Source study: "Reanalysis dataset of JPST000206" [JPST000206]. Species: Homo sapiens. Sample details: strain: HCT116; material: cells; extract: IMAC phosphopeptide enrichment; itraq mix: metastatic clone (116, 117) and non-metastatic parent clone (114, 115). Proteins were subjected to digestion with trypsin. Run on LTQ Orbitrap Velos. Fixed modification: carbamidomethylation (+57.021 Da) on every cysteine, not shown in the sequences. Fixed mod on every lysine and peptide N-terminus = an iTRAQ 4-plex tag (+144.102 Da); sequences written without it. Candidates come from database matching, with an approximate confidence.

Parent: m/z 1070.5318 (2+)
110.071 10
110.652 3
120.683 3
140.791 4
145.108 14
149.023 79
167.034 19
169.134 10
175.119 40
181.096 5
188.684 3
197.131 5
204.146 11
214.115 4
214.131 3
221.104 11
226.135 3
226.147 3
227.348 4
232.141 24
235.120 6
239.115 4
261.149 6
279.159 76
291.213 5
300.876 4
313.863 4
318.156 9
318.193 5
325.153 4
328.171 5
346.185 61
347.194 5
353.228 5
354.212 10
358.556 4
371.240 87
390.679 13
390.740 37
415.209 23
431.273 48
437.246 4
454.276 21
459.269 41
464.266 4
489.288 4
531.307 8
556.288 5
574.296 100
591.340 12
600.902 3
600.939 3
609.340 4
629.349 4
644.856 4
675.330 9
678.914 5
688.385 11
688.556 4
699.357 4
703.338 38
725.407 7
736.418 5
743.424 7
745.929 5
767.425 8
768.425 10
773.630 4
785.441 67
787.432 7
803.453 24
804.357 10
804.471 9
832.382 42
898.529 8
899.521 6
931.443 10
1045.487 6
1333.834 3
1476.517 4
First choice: SNLDEEVNVIPPHT(ph)PVR
Estimated confidence: confident
Calculated mass: 2139.0483 Da | Precursor error: +0.3 ppm | Bond coverage: 10 of 16 | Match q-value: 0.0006 | Protein: Retinoblastoma-associated protein (RB1, P06400) | Residues: 360-376 | Taxon: Homo sapiens | Precursor neutral mass: 2139.049 Da
Ion assignments:
110.071 imm(H)
145.108 intact tag
175.119 y1
204.146 a1
232.141 b1
235.120 int. PH
318.193 a2
328.171 b2-18
346.185 b2
353.228 y3-18
354.212 y3-17
371.240 y3
431.273 a3
454.276 y4-98
459.269 b3
556.288 b4-18
574.296 b4
591.340 y5-98
688.385 y6-98
703.338 b5
785.441 y7-98
832.382 b6
898.529 y8-98
931.443 b7
1045.487 b8